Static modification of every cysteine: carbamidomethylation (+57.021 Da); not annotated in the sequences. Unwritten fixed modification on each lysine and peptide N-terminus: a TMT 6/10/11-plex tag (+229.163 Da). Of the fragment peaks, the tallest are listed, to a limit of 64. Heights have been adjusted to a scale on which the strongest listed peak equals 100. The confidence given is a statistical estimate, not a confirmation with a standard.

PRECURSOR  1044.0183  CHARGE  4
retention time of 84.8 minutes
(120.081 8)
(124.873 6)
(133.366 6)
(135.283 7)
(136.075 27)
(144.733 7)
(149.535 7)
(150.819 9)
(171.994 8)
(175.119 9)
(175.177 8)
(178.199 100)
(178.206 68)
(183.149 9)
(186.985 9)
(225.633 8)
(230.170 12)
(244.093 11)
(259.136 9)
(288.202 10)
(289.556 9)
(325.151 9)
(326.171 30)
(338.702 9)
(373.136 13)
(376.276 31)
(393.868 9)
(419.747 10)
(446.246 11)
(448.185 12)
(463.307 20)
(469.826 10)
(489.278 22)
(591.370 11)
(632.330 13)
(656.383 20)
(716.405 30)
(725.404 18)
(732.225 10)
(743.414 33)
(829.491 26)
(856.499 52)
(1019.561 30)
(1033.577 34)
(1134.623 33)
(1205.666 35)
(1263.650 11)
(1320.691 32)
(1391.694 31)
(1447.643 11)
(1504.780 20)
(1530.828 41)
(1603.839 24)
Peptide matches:
* ESPLSLYNEELVSM[+15.9949]NVQGDYEPIDATGFININSLR (prob. 99%)
Mods: oxidation on M14 | Calculated mass: 4172.0463 Da | Intensity explained: 60% | Taxon: Mus musculus | Precursor neutral mass: 4172.044 Da
Fragment assignments: 856.499 is b6 | 1530.828 is y14 | 1205.666 is y11 | 1033.577 is y9 | 743.414 is b5 | 1134.623 is y10 | 1320.691 is y12 | 1391.694 is b10 | 1019.561 is b7 | 326.171 is internal PID | 716.405 is y6 | 136.075 is Imm-Y | 829.491 is y7 | 1603.839 is b12 | 489.278 is y4 | 1504.780 is b11 | 656.383 is b4 | 725.404 is b5-H2O | 373.136 is internal NEE | 448.185 is internal VSM[+15.9949]N | 230.170 is intact tag | 244.093 is internal NE | 446.246 is b2 | 288.202 is y2 | 175.119 is y1 | 120.081 is Imm-F

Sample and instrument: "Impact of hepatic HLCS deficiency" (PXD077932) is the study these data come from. The analysed material came from Mus musculus. Recorded for this sample: run type: fraction series; material: liver; genotype: Hlcs floxed; time: 24 h fasted; tmt mix: eGFP-injected control and iCre-injected Hlcs liver knockout; fraction: 2. Proteins were proteolysed with trypsin. Fragment spectra were generated by HCD and measured on Orbitrap Fusion Lumos.